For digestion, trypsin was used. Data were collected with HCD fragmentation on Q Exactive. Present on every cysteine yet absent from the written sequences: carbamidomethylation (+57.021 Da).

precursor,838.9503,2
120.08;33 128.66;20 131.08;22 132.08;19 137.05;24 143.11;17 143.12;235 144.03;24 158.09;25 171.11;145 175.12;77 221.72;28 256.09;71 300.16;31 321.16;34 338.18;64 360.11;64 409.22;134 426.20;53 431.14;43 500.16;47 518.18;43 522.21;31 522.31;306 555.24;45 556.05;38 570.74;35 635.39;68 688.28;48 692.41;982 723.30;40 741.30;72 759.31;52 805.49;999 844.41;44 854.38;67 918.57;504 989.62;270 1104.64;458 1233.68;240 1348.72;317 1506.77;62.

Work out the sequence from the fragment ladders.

A neutral mass of 1675.886 Da follows from the precursor at m/z 838.9503 with charge 2+.

y series (read from the C-terminus; start 19.018, water plus a proton):
y1 175.12: +156.10 = R
y2 338.18: +163.06 = Y
y3 409.22: +71.04 = A
y4 522.31: +113.09 = L/I
y5 635.39: +113.08 = L/I
y6 692.41: +57.02 = G
y7 805.49: +113.08 = L/I
y8 918.57: +113.08 = L/I
y9 989.62: +71.05 = A
y10 1104.64: +115.02 = D
y11 1233.68: +129.04 = E
y12 1348.72: +115.04 = D
Last y -> MH+ (whole peptide): 328.17 = a gap, left open

The b series goes from the N-terminus, and its starting value is a proton (1.007):
b2 171.11: +170.10 = maybe A + V, or G + L/I; order not shown
b? 688.28: +517.17 = a gap, left open
b? 759.31: +71.03 = A

b 171.11 plus y 1348.72 differs from the neutral mass plus two protons by 158.07 = maybe A + S, or G + T; order not shown

Partial sequence: [170.10 Da][158.07 Da]DEDALLGLLAYR. I and L are not distinguished.

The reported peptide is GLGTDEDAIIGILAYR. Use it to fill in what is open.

170.10 = GL (calculated 170.106)
158.07 = GT (calculated 158.069)
Calculated mass 1675.878 Da; observed 1675.886 Da.

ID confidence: secure, 99%
Annotation:
y1: 175.12
y2: 338.18
y3: 409.22
y4: 522.31
y5: 635.39
y6: 692.41
y7: 805.49
y8: 918.57
y9: 989.62
y10: 1104.64
y11: 1233.68
y12: 1348.72
y14: 1506.77
b2: 171.11
b7: 688.28
b8: 759.31
y1-NH3: 158.09
y2-NH3: 321.16
b5-H2O: 426.20
b6-H2O: 555.24
b8-H2O: 741.30
b9-H2O: 854.38
a2: 143.12
int(DAI): 300.16
int(DED): 360.11
int(DEDA): 431.14